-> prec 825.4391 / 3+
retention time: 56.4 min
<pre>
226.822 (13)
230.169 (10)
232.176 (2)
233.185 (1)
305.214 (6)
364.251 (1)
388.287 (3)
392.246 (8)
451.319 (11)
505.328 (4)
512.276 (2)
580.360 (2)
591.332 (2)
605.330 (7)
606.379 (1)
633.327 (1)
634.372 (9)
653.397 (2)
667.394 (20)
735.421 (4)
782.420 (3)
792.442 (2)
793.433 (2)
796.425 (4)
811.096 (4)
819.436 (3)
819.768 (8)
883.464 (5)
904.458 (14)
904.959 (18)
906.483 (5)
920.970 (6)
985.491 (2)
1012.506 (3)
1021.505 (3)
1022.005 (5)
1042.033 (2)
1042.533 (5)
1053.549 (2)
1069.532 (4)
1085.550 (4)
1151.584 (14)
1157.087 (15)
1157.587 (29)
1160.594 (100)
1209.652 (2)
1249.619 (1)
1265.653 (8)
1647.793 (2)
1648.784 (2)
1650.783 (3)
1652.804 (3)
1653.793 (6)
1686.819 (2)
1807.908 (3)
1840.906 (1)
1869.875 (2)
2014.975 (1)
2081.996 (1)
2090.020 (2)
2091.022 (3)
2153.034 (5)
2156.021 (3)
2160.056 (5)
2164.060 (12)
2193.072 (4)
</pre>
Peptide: (tmtpro)-SLETGNFRPVGETDSEK(tmtpro)
Chance of being right: 0.99
Also possible: none
Modifications: a TMTpro tag on the N-terminus and a TMTpro tag on K17
Chemical formula: C94[13C]14H174N24[15N]4O37
Monoisotopic mass: 2473.2946 Da
Intensity explained: 39%
Backbone bonds with an ion: 15 of 16
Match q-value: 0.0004
Observed mass: 2473.295 Da
Peaks accounted for: 667.39 y3, 904.96 b14++ isotope, 904.46 b14++, 451.32 y1, 634.37 b3, 819.77 precursor-NH3+++, 392.25 b1, 1265.65 y9, 605.33 b8++, 920.97 y14++, 305.21 cleaved tag, 883.46 y5, 1042.53 y16++ isotope, 906.48 b6, 1069.53 y7, 505.33 b2, 796.43 b12++, 735.42 b4, 1012.51 y6, 819.44 precursor-H2O+++, 1807.91 b14, 782.42 y4, 1053.55 b7, 985.49 y15++, 1209.65 b8, 792.44 b5, 1042.03 y16++, 580.36 y2, 364.25 a1, 606.38 a3, 633.33 y9++

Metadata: Digestion enzyme: trypsin. Spectra from Orbitrap Fusion Lumos.